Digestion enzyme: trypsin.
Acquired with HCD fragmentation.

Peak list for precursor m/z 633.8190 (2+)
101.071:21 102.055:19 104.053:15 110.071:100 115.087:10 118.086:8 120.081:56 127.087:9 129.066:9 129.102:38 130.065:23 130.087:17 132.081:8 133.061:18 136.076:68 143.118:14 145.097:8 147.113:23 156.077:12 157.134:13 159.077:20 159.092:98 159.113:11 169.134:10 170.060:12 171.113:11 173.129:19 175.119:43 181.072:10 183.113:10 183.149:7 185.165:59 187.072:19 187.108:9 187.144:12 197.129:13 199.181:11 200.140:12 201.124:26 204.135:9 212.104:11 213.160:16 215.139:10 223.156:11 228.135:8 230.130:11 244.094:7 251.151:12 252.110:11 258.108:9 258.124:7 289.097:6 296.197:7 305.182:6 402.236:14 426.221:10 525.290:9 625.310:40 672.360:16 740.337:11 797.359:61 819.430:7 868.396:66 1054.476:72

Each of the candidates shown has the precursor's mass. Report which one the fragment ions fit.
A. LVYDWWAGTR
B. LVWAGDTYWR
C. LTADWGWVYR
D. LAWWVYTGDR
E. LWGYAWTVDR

Answer B: LVWAGDTYWR. In terms of matched b and y ions, the counts are 3 for A, 7 for B, 2 for C, 2 for D and 1 for E.

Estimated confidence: confident
Matched peaks:
136.08 → immonium Y
159.09 → immonium W
175.12 → y1
185.17 → a2
213.16 → b2
244.09 → int(AGD)
625.31 → y4
740.34 → y5
797.36 → y6
868.40 → y7
1054.48 → y8